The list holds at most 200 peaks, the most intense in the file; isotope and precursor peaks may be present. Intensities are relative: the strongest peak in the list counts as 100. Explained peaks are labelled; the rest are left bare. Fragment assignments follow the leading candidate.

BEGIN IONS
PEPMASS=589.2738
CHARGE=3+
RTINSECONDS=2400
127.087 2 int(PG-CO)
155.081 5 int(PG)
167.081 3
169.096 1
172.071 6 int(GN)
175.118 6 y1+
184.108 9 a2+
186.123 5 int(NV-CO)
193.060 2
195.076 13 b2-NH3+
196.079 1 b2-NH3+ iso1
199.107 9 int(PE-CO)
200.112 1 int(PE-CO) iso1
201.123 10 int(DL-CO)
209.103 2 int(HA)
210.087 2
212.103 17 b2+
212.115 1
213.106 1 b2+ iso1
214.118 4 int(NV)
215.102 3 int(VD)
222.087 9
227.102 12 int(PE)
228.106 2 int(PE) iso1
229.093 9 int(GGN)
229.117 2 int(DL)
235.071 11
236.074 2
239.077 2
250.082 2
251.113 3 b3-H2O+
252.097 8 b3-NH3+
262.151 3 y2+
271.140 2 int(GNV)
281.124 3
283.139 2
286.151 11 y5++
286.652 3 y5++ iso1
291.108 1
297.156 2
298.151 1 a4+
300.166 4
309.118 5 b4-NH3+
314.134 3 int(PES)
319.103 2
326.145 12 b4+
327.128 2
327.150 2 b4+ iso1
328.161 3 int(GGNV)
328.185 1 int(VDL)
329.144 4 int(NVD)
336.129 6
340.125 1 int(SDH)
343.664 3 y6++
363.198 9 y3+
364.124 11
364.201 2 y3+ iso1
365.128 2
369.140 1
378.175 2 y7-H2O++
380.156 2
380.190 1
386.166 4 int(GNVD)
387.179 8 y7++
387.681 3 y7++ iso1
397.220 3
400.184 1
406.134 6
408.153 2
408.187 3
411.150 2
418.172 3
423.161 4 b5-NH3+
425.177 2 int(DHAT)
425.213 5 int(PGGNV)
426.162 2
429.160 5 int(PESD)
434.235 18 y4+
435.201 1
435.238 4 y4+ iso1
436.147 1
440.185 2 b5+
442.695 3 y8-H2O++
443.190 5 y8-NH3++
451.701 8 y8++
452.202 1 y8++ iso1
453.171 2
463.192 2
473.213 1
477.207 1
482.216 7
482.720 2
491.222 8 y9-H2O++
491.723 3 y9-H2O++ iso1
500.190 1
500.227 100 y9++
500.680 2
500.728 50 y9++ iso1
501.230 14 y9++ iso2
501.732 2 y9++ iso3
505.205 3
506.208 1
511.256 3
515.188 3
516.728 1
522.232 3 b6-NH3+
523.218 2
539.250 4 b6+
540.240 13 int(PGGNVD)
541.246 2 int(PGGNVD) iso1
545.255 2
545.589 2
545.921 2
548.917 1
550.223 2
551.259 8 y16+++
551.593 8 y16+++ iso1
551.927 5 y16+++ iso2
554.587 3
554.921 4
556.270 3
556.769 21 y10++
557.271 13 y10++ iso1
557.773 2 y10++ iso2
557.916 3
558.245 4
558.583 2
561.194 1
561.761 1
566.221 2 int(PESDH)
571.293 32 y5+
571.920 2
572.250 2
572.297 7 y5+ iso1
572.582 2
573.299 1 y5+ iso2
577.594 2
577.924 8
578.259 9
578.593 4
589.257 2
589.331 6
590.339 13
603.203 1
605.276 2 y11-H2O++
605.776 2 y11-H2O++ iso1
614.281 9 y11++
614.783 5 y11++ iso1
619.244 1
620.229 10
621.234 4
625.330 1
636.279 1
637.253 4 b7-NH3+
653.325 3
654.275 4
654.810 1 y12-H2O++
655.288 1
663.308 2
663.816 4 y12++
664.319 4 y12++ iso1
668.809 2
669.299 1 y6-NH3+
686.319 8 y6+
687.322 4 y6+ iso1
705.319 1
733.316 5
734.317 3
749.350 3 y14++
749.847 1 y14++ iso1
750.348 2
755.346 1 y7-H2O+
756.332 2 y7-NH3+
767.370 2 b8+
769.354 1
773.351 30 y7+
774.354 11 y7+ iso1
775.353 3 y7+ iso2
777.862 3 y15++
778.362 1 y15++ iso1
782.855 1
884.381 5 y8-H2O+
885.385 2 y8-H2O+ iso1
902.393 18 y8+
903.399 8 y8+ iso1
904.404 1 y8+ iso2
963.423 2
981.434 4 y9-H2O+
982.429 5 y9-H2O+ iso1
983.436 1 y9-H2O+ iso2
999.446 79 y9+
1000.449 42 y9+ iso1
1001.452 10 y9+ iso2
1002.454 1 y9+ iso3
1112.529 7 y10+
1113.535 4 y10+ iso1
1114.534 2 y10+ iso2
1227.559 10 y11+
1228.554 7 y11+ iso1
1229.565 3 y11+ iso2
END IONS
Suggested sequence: NPGGNVDLPESDHATSR - almost certain, 99%
Modifications: none; Elemental formula: C71H112N24O29; Mass error: -1.8 ppm; Share of listed intensity explained: 77%; Source protein: 1-phosphatidylinositol-3-phosphate 5-kinase (AXG93_4324s1170, A0A176VZV8); Residues: 816-832; Organism: Marchantia polymorpha; Order not fixed by the main ion series: none

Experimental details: Sample species: Marchantia polymorpha. The peptides result from digestion with trypsin. Spectra were acquired by HCD fragmentation; the instrument was Orbitrap Exploris 480.